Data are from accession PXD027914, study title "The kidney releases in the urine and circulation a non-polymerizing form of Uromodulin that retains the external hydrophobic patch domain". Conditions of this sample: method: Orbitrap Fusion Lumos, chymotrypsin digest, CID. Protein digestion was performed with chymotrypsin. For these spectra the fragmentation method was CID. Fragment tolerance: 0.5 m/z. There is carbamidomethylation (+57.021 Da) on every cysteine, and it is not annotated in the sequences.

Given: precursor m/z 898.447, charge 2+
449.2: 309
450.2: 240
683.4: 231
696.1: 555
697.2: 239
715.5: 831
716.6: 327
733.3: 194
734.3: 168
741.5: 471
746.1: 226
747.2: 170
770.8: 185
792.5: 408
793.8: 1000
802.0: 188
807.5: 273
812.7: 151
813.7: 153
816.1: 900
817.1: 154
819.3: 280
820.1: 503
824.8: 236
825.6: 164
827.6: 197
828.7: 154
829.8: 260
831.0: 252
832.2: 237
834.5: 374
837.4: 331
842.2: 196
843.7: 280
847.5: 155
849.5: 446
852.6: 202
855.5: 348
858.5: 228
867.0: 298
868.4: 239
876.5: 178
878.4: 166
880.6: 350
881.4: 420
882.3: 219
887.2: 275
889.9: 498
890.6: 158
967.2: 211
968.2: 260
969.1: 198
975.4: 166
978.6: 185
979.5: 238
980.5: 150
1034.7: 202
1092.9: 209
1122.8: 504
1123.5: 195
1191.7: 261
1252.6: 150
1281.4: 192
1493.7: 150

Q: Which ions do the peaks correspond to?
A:
| m/z | ion |
|---|---|
| 816.1 | b14++ |
| 834.5 | y14++ |
| 847.5 | y7+ |
| 889.9 | p-H2O++ |
| 975.4 | y8+ |
| 1191.7 | y10+ |
| 1252.6 | b11+ |
| 1493.7 | b13+ |

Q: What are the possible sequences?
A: KFDTISEKTSDQIHF
Confidence in the match: 98%
Not ruled out: none

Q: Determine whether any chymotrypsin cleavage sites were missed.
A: 1 missed: after F2.

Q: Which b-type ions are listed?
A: b11, b13 and b14.